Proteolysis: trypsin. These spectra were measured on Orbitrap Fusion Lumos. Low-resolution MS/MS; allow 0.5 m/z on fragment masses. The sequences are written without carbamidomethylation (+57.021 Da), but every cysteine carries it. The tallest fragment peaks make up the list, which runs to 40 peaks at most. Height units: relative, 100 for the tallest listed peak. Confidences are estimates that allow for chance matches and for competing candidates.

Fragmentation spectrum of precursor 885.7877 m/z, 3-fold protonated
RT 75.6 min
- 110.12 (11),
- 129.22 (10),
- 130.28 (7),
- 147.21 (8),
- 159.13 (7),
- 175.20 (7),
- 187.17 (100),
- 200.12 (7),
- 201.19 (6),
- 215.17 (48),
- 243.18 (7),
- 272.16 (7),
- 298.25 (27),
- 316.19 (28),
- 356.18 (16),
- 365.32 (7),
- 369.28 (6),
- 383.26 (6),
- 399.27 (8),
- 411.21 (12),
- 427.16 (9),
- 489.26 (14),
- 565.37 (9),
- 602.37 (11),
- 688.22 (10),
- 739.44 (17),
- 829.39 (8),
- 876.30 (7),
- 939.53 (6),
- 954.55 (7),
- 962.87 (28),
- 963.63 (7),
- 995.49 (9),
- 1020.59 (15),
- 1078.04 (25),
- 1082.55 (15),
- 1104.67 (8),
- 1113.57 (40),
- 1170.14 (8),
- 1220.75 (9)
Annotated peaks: 110.12 = H immonium, 147.21 = y1, 187.17 = a2, 200.12 = y2-H2O, 215.17 = b2, 298.25 = b3-H2O, 316.19 = b3, 365.32 = b7²⁺, 411.21 = b4-H2O, 489.26 = y5, 602.37 = y6, 739.44 = y7, 1113.57 = y21²⁺
Match: TLTIADNGVGM(ox)NRDDVIDHLGTIAK
Assignment confidence: 0.90
Modified residues: oxidation on M11 | Theoretical neutral mass: 2654.3334 Da | Matched intensity: 55% | Residues the ladder does not order: T1-L2, A5-N7, G8-D18, G21-A24